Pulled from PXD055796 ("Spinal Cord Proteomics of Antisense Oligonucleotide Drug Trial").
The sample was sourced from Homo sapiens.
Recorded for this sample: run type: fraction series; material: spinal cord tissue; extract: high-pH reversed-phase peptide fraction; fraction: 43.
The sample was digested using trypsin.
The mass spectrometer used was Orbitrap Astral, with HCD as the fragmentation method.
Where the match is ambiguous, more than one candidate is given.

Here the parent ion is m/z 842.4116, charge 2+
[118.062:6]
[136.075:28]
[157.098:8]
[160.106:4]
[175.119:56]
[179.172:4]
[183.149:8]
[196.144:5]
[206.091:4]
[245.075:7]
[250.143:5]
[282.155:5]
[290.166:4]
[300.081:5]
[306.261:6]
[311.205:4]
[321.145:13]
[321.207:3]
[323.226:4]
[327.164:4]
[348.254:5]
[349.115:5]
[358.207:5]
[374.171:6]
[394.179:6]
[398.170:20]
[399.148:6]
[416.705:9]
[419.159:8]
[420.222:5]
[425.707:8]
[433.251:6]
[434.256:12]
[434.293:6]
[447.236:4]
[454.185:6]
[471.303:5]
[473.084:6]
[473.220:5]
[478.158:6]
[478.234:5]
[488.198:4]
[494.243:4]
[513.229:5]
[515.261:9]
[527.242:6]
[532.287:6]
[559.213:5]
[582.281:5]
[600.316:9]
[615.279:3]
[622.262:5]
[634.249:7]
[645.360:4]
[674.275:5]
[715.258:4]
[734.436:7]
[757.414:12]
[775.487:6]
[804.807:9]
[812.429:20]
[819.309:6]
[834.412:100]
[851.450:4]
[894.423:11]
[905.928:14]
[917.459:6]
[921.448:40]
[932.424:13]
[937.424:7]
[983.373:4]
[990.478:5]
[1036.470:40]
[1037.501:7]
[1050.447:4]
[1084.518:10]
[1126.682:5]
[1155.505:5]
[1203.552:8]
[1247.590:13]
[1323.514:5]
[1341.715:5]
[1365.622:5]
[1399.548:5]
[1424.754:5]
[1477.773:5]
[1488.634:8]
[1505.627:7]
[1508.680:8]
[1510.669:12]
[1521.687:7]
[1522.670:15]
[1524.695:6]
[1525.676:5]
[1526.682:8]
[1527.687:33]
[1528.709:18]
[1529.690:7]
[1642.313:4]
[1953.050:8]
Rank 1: [TMTpro]-EVDSDAYYVYR
Match confidence: good, 95%
Elemental formula: C70[13C]7H111N15[15N]2O25; Calculated monoisotopic mass: 1682.8113 Da; Mass error: -1.5 ppm; Share of listed intensity explained: 37%; Bond coverage: 7 of 10; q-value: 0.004; Precursor neutral mass: 1682.809 Da; Order not fixed by the main ion series: V2-D3, S4-D5, V9-Y10
Fragment assignments: 175.119 (y1) | 600.316 (y4) | 834.412 (y6) | 1036.470 (y8) | 434.256 (b1) | 921.448 (b6) | 1084.518 (b7) | 1247.590 (b8) | 420.222 (y3-NH3) | 932.424 (y7-NH3) | 398.170 (AYY internal) | 136.075 (imm. Y)